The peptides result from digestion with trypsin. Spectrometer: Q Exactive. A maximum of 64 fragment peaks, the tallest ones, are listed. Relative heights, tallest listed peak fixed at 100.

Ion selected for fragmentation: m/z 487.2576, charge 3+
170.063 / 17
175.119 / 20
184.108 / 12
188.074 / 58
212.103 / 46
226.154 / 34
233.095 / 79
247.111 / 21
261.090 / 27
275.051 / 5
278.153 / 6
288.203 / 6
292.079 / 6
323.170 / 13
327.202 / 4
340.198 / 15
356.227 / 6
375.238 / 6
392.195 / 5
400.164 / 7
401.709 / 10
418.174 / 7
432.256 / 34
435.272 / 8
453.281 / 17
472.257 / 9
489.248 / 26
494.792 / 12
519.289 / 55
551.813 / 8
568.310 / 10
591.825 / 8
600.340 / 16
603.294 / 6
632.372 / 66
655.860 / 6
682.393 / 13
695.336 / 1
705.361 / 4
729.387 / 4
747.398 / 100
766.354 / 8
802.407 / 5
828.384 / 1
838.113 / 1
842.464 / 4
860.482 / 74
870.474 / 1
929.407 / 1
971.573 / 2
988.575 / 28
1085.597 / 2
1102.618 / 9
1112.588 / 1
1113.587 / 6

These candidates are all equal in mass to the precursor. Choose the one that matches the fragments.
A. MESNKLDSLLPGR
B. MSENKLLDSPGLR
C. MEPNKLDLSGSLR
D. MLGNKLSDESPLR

MEPNKLDLSGSLR, candidate C. b and y ions matched: 3 for A, 2 for B, 15 for C and 2 for D.

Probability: 99%
What each peak is:
175.119: y1
184.108: int. PN-CO
212.103: int. PN
233.095: a2
261.090: b2
288.203: y2
340.198: int. PNK
356.227: int. NKL
375.238: y3
432.256: y4
453.281: int. PNKL
494.792: y9++
519.289: y5
551.813: y10++
568.310: int. PNKLD
591.825: y11-NH3++
600.340: y11++
632.372: y6
655.860: y12-H2O++
729.387: y7-H2O
747.398: y7
828.384: b7
842.464: y8-H2O
860.482: y8
988.575: y9
1085.597: y10-NH3
1102.618: y10